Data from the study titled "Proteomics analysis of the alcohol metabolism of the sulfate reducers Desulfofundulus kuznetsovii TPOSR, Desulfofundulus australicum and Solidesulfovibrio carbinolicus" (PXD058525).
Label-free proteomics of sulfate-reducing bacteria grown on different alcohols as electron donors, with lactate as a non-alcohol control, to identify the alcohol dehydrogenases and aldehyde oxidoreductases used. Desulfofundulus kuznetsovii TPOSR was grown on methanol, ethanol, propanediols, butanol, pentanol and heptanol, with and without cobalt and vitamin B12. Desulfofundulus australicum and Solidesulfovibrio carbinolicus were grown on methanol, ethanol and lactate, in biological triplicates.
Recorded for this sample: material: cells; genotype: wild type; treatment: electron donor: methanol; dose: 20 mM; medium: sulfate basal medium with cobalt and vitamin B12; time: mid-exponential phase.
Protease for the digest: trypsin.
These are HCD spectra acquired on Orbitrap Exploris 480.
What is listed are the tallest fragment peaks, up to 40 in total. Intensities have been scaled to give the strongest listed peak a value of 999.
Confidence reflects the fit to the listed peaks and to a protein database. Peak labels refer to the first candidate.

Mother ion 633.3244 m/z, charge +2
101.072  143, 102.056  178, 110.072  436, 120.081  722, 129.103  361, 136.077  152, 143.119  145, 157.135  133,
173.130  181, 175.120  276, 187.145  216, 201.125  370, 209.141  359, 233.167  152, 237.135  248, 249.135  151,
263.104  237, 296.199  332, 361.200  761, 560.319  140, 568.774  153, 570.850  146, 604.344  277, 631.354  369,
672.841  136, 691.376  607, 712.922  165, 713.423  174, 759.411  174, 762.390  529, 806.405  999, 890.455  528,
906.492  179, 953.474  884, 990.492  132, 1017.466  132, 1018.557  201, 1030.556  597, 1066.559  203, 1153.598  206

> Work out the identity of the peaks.
y1 (175.120); y5 (560.319); y6 (631.354); y7 (762.390); y8 (890.455); b2 (263.104); Imm-Q (101.072); Imm-F (120.081)

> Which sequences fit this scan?
FDLQMAVQSAR
Confidence: 99%